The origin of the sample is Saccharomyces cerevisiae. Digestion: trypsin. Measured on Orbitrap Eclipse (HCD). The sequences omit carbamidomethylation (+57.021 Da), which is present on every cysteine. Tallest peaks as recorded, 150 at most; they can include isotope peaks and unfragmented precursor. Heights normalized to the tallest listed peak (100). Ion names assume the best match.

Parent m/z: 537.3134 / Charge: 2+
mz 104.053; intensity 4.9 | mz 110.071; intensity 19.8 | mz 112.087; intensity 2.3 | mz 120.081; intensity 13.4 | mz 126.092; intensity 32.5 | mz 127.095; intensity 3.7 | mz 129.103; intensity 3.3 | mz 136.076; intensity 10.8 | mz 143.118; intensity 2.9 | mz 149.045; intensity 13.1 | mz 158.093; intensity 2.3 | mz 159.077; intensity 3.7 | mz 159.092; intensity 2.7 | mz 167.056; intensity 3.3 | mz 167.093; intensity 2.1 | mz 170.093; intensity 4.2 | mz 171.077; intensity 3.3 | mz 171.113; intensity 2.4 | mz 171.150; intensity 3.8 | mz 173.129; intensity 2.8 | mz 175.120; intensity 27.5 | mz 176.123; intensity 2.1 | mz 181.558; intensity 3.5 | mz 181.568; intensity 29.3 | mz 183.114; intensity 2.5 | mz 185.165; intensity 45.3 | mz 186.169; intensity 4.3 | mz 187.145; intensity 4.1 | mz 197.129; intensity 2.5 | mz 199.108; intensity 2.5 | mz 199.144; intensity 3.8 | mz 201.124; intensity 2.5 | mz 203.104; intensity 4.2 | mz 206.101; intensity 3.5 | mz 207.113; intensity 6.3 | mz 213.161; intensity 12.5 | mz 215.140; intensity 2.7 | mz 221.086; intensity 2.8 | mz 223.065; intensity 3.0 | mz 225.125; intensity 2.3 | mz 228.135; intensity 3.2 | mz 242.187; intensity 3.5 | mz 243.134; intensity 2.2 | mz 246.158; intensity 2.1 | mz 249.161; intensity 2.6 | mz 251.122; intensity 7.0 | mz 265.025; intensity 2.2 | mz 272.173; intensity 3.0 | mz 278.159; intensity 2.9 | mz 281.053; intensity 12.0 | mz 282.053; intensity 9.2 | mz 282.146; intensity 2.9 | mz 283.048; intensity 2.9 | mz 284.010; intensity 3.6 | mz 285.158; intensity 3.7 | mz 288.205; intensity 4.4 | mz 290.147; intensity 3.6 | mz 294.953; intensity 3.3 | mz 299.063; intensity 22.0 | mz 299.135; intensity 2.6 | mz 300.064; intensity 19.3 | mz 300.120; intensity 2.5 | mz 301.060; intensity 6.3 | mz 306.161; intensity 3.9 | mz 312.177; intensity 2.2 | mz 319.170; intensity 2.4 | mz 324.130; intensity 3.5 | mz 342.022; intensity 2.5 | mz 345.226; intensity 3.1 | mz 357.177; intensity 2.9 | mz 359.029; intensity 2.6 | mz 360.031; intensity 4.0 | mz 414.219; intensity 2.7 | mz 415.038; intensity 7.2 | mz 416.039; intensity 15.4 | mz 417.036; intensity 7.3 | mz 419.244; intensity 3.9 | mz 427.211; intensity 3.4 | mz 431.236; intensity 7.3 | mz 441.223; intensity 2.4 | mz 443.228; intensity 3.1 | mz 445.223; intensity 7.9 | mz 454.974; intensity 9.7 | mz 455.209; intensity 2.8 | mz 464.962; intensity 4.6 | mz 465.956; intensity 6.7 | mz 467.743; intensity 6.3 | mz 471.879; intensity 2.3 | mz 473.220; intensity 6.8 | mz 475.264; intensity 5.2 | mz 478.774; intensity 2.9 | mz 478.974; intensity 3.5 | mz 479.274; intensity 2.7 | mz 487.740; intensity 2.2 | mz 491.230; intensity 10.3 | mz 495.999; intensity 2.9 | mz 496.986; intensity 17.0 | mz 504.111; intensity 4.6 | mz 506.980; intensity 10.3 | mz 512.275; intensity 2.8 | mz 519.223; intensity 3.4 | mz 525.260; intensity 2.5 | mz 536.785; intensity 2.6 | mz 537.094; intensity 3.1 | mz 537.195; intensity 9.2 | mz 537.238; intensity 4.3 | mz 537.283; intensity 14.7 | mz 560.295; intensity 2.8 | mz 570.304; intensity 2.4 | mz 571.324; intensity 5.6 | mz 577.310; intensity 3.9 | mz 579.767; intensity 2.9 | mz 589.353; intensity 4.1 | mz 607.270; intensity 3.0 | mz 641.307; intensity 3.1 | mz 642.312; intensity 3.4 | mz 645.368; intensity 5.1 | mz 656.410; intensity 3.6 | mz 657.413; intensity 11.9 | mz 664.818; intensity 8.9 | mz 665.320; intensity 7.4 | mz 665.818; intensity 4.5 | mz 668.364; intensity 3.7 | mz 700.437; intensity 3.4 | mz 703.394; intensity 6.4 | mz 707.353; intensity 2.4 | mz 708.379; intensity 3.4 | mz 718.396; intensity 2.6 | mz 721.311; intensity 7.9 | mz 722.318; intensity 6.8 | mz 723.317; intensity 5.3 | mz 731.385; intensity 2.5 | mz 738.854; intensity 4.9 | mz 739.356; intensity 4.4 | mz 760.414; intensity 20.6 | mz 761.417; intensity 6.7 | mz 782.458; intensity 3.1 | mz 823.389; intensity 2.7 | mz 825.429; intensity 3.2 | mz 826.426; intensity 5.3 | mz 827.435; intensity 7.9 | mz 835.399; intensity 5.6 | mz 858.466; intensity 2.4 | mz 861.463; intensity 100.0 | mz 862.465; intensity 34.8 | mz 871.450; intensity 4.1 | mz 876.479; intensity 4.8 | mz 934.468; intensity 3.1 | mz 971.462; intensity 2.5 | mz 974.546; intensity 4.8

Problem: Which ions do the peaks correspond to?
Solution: immonium M at 104.05, immonium R-NH3 at 112.09, immonium K(ac)-NH3 at 126.09, immonium K(ac)-NH3 13C at 127.10, immonium K(ac) at 143.12, y_1-NH3 at 158.09, y_1 at 175.12, y_1 13C at 176.12, a_2 at 185.17, a_2 13C at 186.17, b_2 at 213.16, y_2 at 306.16, y_3 at 419.24, y_7^2 at 431.24, int. TGNK[Acetyl] at 443.23, y_8-H2O^2 at 478.77, y_8-H2O^2 13C at 479.27, y_4 at 589.35, y_5 at 703.39, y_6 at 760.41, y_6 13C at 761.42, y_7 at 861.46, y_7 13C at 862.47, y_8 at 974.55

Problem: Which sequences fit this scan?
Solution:
- VITGNK[Acetyl]IMR - secure